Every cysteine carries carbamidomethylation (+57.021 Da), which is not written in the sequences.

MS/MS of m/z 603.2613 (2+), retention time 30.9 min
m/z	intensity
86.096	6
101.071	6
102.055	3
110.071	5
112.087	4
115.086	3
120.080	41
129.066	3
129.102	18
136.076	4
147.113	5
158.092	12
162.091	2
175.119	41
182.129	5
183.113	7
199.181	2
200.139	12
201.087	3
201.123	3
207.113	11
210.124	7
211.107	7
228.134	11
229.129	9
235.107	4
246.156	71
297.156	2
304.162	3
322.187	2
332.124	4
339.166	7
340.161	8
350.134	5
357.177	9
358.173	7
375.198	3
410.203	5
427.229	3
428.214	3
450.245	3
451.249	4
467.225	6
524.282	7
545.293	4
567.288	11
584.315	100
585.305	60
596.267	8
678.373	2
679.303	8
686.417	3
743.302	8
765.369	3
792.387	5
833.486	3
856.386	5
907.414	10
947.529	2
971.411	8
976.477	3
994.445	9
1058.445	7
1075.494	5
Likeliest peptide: FSDLM(ox)EYER
Reliability: confident
Other contenders: -
Modifications: oxidation on M5 | Theoretical neutral mass: 1204.5070 Da | Matched intensity: 32% | From protein: Aspartate carbamoyltransferase (pyrB, A0A2A6ECV3) | Position in protein: 230-238 | Precursor neutral mass: 1204.508 Da | Order taken from the database: none
Marked peaks:
m/z 86.096: imm L/I
m/z 102.055: imm E
m/z 112.087: imm R-17
m/z 120.080: imm F
m/z 136.076: imm Y
m/z 158.092: y1-17
m/z 175.119: y1
m/z 207.113: a2
m/z 235.107: b2
m/z 304.162: y2
m/z 332.124: b3-18
m/z 350.134: b3
m/z 467.225: y3
m/z 596.267: y4
m/z 679.303: y5-64
m/z 743.302: y5
m/z 792.387: y6-64
m/z 856.386: y6
m/z 907.414: y7-64
m/z 971.411: y7
m/z 994.445: y8-64
m/z 1058.445: y8

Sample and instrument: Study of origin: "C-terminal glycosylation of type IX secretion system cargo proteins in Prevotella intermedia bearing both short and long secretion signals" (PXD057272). Sample organism: Prevotella intermedia ATCC 25611 = DSM 20706. Recorded for this sample: strain: ATCC 25611; medium: brain-heart infusion and tryptic soy broth with hemin, vitamin K and cysteine; time: 24 h growth. The protein sample was treated with trypsin for digestion. Spectra from Orbitrap Fusion Lumos.